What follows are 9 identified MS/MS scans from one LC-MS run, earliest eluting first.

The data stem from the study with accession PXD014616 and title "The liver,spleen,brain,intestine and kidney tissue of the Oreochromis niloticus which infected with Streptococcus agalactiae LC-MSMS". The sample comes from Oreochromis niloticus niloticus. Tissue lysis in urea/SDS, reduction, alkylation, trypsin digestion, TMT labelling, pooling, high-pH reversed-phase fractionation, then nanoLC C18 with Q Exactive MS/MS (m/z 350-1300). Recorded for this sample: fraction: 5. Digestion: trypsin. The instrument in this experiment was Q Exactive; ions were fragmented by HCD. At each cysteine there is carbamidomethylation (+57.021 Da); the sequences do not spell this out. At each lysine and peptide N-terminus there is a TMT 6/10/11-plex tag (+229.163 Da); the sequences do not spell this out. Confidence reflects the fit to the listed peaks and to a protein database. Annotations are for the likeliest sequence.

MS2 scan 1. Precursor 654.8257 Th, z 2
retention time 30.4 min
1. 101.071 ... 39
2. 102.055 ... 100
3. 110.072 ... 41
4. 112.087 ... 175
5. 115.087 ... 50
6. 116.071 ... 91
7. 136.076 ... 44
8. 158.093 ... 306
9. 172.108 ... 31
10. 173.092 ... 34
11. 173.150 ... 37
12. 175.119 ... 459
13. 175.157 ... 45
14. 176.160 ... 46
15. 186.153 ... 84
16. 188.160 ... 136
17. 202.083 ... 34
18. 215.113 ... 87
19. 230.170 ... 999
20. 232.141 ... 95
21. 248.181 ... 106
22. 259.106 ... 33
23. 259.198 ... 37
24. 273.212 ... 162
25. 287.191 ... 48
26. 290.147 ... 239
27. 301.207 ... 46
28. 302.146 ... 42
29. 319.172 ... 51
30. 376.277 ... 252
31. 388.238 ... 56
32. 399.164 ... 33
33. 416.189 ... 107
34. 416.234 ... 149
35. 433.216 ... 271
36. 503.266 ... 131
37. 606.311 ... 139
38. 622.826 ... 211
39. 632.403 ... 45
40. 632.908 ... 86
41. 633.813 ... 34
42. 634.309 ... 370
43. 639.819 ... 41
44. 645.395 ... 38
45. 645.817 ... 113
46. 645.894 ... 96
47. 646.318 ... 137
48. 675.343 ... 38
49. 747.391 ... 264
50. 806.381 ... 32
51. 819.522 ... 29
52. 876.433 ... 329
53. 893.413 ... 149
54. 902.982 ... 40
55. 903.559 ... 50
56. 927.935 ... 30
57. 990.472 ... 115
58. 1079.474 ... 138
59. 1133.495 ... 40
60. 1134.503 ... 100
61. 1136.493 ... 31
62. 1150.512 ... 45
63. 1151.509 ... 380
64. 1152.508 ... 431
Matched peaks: {"E immonium": 102.055, "R-NH3 immonium": 112.087, "y1-NH3": 158.093, "y1": 175.119, "NS internal": 202.083, "y2-NH3": 215.113, "cleaved tag": 230.170, "y2": 232.141, "NSG internal": 259.106, "a1": 259.198, "b1": 287.191, "y3-NH3": 302.146, "y3": 319.172, "a2": 388.238, "y4-NH3": 416.189, "b2": 416.234, "y4": 433.216, "b3": 503.266, "a4": 606.311, "b4": 634.309, "prec-H2O^2+": 645.817, "prec-NH3^2+": 646.318, "y6": 675.343, "b5": 747.391, "y7": 806.381, "b6": 876.433, "y8": 893.413, "b7": 990.472}
Proposed peptide: GESMLENSGR
Est. probability: 0.99

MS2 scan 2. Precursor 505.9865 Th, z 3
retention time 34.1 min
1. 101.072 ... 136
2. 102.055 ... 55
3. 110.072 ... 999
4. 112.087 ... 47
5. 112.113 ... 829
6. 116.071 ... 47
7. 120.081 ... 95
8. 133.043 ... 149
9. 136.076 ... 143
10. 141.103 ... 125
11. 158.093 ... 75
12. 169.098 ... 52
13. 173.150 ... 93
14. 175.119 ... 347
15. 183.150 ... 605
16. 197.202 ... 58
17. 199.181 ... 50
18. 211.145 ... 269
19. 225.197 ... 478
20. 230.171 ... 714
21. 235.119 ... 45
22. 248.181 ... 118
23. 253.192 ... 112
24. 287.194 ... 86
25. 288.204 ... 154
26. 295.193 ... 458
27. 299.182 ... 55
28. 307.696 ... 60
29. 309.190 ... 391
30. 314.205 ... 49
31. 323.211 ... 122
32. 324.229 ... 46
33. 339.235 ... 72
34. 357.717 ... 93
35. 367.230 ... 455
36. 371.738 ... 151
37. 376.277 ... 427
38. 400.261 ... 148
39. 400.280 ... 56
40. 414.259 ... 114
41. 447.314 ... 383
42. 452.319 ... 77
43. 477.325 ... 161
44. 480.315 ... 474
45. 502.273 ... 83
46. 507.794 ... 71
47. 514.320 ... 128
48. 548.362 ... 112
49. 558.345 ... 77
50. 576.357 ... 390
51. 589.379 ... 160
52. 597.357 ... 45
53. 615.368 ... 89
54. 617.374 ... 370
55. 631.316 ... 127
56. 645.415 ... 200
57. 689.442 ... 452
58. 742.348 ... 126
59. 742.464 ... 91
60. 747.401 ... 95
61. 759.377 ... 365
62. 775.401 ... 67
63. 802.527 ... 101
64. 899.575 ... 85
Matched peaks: {"E immonium": 102.055, "H immonium": 110.072, "cleaved tag": 230.171, "b3^2+": 309.190, "PLL internal": 324.229, "a1": 339.235, "b4^2+": 357.717, "b1": 367.230, "y1": 376.277, "b5^2+": 414.259, "y2": 447.314, "a2": 452.319, "b2": 480.315, "y3-H2O": 558.345, "y3": 576.357, "a3": 589.379, "b3": 617.374, "y4": 689.442, "y5": 802.527, "y6": 899.575}
Proposed peptide: HLHPLLEAK
Est. probability: 0.99

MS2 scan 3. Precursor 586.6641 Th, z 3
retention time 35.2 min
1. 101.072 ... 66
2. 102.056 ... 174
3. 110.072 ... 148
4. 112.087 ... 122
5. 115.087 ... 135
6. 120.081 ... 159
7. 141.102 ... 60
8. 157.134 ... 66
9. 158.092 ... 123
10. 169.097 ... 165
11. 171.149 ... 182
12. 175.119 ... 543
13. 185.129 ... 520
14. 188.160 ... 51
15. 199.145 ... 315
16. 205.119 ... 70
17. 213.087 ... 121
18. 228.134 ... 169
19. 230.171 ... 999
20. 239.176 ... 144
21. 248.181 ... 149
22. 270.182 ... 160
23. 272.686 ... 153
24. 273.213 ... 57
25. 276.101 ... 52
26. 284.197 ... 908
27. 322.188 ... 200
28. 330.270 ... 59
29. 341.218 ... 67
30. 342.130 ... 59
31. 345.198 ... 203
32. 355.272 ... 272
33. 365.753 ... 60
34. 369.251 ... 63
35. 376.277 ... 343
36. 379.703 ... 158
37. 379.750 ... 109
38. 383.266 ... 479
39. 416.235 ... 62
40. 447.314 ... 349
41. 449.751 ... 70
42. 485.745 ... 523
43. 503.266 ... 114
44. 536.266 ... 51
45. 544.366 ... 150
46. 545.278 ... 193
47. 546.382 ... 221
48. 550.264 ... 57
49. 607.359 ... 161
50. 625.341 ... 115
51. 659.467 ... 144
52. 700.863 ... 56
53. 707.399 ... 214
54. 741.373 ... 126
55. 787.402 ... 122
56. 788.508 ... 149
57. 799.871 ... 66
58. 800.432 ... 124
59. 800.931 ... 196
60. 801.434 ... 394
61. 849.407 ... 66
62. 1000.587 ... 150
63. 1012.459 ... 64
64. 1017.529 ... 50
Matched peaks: {"E immonium": 102.056, "R-NH3 immonium": 112.087, "cleaved tag": 230.171, "IVA internal": 284.197, "PDE internal": 342.130, "b1": 345.198, "y1": 376.277, "b5^2+": 379.703, "b2": 416.235, "y2": 447.314, "b7^2+": 485.745, "b3": 545.278, "y3": 546.382, "b8^2+": 550.264, "y9^2+": 607.359, "y4": 659.467, "y11^2+": 707.399, "b5-NH3": 741.373, "y5": 788.508, "y7": 1000.587}
Proposed peptide: DAEGRPDEIVAK
Est. probability: 0.99

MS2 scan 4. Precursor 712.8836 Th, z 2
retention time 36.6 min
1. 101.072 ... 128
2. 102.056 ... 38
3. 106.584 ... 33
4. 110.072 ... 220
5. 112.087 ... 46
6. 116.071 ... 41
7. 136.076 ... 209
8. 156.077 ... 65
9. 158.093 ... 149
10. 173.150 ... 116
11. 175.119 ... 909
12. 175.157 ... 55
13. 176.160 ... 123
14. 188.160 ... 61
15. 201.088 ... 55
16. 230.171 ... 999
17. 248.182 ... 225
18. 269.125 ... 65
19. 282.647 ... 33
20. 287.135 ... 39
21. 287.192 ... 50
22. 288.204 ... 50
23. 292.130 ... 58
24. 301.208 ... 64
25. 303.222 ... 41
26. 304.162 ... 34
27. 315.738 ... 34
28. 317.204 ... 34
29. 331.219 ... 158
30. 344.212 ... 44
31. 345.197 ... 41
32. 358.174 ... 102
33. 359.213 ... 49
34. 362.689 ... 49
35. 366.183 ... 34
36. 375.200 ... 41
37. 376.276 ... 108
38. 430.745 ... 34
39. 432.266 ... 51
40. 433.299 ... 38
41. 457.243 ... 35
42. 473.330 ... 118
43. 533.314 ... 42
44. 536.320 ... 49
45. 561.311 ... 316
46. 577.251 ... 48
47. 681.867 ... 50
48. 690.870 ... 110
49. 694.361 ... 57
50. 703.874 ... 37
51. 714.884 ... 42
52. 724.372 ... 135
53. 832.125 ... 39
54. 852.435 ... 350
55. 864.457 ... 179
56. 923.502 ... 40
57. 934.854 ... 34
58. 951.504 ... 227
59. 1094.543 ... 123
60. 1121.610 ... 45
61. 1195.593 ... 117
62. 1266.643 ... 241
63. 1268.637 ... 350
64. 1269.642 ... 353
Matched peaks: {"Q immonium": 101.072, "E immonium": 102.056, "R-NH3 immonium": 112.087, "Y immonium": 136.076, "y1-NH3": 158.093, "y1": 175.119, "AE internal": 201.088, "cleaved tag": 230.171, "y2-NH3": 287.135, "YQ internal": 292.130, "a1": 303.222, "y2": 304.162, "b1": 331.219, "y3-NH3": 358.174, "y3": 375.200, "b2": 432.266, "y4-NH3": 457.243, "a3": 533.314, "b3": 561.311, "prec-H2O^2+": 703.874, "b4": 724.372, "b5": 852.435, "y7": 864.457, "a6": 923.502, "b6": 951.504, "y9": 1094.543, "b8": 1121.610}
Proposed peptide: TTEYQVVAER
Est. probability: 0.99

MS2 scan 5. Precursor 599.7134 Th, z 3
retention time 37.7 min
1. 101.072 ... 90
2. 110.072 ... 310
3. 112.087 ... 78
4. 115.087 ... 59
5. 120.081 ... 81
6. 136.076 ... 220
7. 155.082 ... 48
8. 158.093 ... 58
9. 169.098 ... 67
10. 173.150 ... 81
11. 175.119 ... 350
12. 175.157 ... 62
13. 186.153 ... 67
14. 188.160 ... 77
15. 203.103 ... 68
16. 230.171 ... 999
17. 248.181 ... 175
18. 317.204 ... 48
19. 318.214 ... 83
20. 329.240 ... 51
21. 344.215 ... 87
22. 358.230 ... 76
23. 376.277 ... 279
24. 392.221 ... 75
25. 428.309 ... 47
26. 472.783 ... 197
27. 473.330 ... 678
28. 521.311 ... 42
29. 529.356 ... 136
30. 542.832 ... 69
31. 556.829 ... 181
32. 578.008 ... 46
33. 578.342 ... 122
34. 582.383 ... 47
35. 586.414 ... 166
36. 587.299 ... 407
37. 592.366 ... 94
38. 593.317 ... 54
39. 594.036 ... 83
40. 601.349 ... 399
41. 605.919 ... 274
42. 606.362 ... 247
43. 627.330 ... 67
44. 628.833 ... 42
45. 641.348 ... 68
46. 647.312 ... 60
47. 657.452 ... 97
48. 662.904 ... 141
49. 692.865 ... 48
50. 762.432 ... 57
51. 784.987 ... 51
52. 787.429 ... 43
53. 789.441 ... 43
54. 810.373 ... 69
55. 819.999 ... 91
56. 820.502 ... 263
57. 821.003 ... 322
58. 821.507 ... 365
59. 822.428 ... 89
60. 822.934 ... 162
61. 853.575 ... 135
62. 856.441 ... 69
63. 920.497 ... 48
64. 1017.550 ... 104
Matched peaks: {"Q immonium": 101.072, "cleaved tag": 230.171, "b1": 344.215, "y1": 376.277, "b4^2+": 472.783, "y2": 473.330, "b5^2+": 521.311, "b6^2+": 556.829, "y3": 586.414, "b3": 587.299, "prec-NH3^3+": 594.036, "QDK internal": 601.349, "y7^2+": 605.919, "b7^2+": 606.362, "b8^2+": 662.904, "y6": 853.575}
Proposed peptide: NQDKPAVLPK
Est. probability: 0.99

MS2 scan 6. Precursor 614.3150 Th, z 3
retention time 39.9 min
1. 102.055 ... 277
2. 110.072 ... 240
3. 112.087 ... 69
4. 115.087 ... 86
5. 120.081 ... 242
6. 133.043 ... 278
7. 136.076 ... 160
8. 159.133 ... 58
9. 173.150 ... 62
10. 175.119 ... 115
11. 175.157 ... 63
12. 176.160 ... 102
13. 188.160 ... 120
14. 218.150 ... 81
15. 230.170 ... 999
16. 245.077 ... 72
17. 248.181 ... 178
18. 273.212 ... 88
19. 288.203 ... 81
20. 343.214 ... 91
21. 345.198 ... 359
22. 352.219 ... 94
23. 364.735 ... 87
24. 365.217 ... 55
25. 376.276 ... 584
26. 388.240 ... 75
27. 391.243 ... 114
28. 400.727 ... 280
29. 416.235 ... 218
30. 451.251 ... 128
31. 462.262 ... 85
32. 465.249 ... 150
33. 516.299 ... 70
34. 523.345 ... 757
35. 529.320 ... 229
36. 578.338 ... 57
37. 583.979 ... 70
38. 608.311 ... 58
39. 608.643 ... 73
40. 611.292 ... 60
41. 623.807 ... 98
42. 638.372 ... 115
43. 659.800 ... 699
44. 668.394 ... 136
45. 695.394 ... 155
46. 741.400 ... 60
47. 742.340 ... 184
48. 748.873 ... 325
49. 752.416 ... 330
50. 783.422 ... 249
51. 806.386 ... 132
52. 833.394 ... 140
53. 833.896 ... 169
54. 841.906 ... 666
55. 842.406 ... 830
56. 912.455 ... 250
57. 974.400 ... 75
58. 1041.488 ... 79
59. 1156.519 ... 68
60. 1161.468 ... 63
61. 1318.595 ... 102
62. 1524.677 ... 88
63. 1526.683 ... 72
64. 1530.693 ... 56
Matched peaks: {"E immonium": 102.055, "R-NH3 immonium": 112.087, "F immonium": 120.081, "C(cam) immonium": 133.043, "cleaved tag": 230.170, "DE internal": 245.077, "b4^2+": 343.214, "b1": 345.198, "y1": 376.276, "a2": 388.240, "b5^2+": 400.727, "b2": 416.235, "b6^2+": 465.249, "y2": 523.345, "b3": 529.320, "prec-H2O^3+": 608.311, "prec-NH3^3+": 608.643, "y3": 638.372, "b10^2+": 659.800, "b4-NH3": 668.394, "y4": 695.394, "y11^2+": 748.873, "y5": 752.416, "b5-NH3": 783.422, "y6": 912.455, "y7": 1041.488, "y8": 1156.519, "b10": 1318.595}
Proposed peptide: DALRDECGGDFK
Est. probability: 0.99

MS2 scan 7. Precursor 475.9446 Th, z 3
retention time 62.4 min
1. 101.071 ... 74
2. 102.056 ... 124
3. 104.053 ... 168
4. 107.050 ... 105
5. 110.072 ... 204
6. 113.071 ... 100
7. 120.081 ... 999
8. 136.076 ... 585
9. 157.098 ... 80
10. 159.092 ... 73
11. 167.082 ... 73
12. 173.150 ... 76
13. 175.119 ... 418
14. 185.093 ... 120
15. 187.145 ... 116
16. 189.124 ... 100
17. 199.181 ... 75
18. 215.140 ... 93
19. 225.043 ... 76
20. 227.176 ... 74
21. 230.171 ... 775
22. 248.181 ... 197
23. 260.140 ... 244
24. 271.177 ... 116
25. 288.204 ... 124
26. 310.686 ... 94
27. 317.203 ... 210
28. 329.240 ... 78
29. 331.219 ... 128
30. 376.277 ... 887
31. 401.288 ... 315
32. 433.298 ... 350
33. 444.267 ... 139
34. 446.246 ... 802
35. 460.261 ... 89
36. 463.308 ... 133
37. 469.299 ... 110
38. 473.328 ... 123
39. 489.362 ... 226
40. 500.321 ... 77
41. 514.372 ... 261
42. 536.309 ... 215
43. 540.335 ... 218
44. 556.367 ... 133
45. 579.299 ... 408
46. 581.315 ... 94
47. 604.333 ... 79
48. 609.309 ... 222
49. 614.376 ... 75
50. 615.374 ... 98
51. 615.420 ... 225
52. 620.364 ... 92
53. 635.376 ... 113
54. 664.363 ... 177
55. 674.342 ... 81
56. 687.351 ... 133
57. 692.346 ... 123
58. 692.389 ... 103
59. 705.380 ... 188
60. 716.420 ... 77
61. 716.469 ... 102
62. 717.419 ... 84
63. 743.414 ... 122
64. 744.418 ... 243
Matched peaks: {"Y immonium": 136.076, "y1": 175.119, "cleaved tag": 230.171, "y2-NH3": 271.177, "y2": 288.204, "b1": 331.219, "y3": 401.288, "b2": 446.246, "y4": 514.372, "a3": 581.315, "b3": 609.309, "y5": 615.420, "b4-H2O": 692.346, "y6": 716.469}
Proposed peptide: TDYTTTLLLR
Est. probability: 0.99

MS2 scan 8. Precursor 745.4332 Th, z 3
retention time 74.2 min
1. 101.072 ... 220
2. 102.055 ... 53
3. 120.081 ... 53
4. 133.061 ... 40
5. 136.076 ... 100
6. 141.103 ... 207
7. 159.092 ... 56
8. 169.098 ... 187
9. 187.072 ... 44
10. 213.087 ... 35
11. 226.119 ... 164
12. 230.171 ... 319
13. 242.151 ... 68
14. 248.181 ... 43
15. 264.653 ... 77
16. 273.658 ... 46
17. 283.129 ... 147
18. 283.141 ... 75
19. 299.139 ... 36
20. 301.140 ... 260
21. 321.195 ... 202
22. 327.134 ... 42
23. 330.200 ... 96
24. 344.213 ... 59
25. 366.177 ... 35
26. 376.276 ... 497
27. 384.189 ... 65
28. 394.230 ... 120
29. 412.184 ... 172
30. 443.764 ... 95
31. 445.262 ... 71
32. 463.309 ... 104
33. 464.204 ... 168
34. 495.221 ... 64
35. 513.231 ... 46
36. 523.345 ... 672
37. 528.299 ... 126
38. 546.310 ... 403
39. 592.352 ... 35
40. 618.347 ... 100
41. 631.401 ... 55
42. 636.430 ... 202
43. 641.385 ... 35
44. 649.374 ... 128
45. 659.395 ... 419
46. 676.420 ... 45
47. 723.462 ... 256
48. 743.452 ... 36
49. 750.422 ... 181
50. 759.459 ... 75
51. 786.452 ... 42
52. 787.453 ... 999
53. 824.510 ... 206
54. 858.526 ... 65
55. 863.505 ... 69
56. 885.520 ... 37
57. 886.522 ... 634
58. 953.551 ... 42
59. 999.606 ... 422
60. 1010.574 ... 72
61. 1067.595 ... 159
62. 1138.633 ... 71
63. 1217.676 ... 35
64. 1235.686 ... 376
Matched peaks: {"Q immonium": 101.072, "E immonium": 102.055, "F immonium": 120.081, "PA-CO internal": 141.103, "PA internal": 169.098, "GE internal": 187.072, "PAG internal": 226.119, "cleaved tag": 230.171, "IQ internal": 242.151, "PAGG internal": 283.141, "b1": 344.213, "y1": 376.276, "PAGGE internal": 412.184, "b2": 445.262, "PAGGET internal": 513.231, "y2": 523.345, "b3-H2O": 528.299, "b3": 546.310, "y10^2+": 618.347, "a4": 631.401, "y3": 636.430, "b4-H2O": 641.385, "b4": 659.395, "y4": 723.462, "a5": 759.459, "b5": 787.453, "y5": 824.510, "a6": 858.526, "b6": 886.522, "y6": 953.551, "b7": 999.606, "y7": 1010.574, "y8": 1067.595, "y9": 1138.633, "y10-H2O": 1217.676, "y10": 1235.686}
Proposed peptide: NTTIQVLPAGGETSLFK
Est. probability: 0.99

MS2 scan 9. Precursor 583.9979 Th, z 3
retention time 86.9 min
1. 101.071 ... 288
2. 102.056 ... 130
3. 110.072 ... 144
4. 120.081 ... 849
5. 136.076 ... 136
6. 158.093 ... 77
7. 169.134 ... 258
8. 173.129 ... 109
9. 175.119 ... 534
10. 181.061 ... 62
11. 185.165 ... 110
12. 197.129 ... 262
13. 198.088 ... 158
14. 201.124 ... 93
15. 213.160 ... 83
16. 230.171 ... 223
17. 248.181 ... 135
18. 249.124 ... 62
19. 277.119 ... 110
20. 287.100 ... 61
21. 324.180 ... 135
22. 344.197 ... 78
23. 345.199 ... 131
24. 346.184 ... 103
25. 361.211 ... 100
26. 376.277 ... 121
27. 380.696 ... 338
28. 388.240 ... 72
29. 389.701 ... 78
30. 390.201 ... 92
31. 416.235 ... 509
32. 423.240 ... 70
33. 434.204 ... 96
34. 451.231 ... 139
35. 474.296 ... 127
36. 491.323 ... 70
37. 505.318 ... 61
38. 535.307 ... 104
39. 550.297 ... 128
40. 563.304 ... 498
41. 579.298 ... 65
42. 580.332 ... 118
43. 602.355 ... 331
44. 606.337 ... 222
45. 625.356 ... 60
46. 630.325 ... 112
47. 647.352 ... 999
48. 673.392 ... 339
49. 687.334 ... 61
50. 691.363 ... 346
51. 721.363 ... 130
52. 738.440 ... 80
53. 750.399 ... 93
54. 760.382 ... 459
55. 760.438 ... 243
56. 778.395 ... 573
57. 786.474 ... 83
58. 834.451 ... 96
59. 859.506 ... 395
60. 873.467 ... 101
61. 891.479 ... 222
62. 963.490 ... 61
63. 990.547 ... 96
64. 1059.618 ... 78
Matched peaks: {"Q immonium": 101.071, "E immonium": 102.056, "F immonium": 120.081, "y1-NH3": 158.093, "PV-CO internal": 169.134, "SI-CO internal": 173.129, "y1": 175.119, "IV-CO internal": 185.165, "PV internal": 197.129, "SI internal": 201.124, "IV internal": 213.160, "cleaved tag": 230.171, "FE-CO internal": 249.124, "FE internal": 277.119, "y5^2+": 324.180, "PVF internal": 344.197, "b1": 345.199, "a2": 388.240, "b2": 416.235, "y3-NH3": 434.204, "y3": 451.231, "a3": 535.307, "y4": 550.297, "b3": 563.304, "y5-NH3": 630.325, "y5": 647.352, "b4": 691.363, "a5": 750.399, "b5-H2O": 760.382, "y6": 760.438, "b5": 778.395, "y7": 859.506, "b6-H2O": 873.467, "b6": 891.479, "b7": 990.547, "y9": 1059.618}
Proposed peptide: DAFQSIVLPVFER
Est. probability: 0.99